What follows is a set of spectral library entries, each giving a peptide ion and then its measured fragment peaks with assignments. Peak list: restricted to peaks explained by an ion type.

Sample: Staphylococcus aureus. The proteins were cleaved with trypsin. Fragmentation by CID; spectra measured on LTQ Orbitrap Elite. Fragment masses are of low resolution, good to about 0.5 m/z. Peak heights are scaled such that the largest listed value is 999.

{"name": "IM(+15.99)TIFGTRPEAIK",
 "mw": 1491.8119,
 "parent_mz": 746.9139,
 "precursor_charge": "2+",
 "peaks": [[617.1,999,"y11^2"],[1018.6,985,"y9"],[1019.7,671,"y9 M+1"],[1233.7,600,"b11"],[871.6,582,"y8"],[1232.9,558,"y11"],[690.4,553,"y12^2"],[557.3,488,"y5"],[936.6,437,"b8"],[331.3,364,"y3"],[1131.7,324,"y10"],[457.4,309,"b4-18"],[872.6,304,"y8 M+1"]]}
Assignment confidence: near certain

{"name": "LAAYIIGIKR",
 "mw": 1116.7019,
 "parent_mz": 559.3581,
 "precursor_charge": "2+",
 "peaks": [[467.4,999,"y8^2"],[586.4,708,"y5"],[473.3,459,"y4"],[432.0,391,"y7^2"],[532.3,367,"b5"],[550.5,354,"p-18^2"],[699.6,307,"y6"],[503.0,182,"y9^2"],[303.3,172,"y2"],[419.3,170,"b4"],[933.7,157,"y8"],[587.5,156,"y5 M+1"],[391.3,109,"a4"],[700.5,104,"y6 M+1"],[862.6,101,"y7"],[934.8,96,"y8 M+1"],[416.5,67,"y3"],[185.2,66,"b2"]]}
Assignment confidence: near certain

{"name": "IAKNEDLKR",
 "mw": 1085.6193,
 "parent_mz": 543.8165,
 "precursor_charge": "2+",
 "peaks": [[451.9,999,"y7^2"],[535.1,567,"p-18^2"],[774.5,402,"y6"],[487.4,315,"y8^2"],[416.3,148,"y3"],[775.5,136,"y6 M+1"],[671.4,128,"b6"],[660.4,87,"y5"],[902.6,80,"y7"],[427.2,76,"b4"],[912.5,54,"b8"],[175.1,45,"y1"],[903.6,35,"y7 M+1"],[784.4,34,"b7"],[661.4,31,"y5 M+1"],[654.3,23,"b6-17"],[556.2,21,"b5"]]}
Assignment confidence: near certain